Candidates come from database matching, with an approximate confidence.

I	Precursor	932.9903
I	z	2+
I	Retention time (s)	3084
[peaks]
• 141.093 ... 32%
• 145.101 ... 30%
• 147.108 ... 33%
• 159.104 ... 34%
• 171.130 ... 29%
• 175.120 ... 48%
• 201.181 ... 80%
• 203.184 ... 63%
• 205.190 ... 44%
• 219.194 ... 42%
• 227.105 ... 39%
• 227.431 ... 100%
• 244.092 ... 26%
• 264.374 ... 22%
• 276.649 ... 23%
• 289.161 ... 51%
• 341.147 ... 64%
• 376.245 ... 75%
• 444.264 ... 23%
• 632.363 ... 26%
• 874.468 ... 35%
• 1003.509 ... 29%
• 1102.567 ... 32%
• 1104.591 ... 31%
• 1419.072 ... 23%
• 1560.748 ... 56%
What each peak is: y1 +R (175.120); y2 +N (289.161); y7 (874.468); y8 +E (1003.509); y9 +V (1102.567); b1 +[+304.2054]-A (376.245); b3 +QQ (632.363); b7 (1104.591)
Possible identities: {"[+304.2054]-AQQMVEILTEENR": "99%"}
Mods: an iTRAQ 8-plex tag on the N-terminus; Molecular formula: C71[13C]7H133N22[15N]O27S; Monoisotopic mass: 1863.9667 Da; Backbone bonds with an ion: 8 of 12; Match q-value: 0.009; Organism: Capra hircus

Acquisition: The sample comes from Capra hircus. Experimental condition: strain: Anhui white goat; material: ovary; itraq mix: prepubertal and pubertal ovaries. Protease: trypsin. Acquisition was done on Q Exactive HF.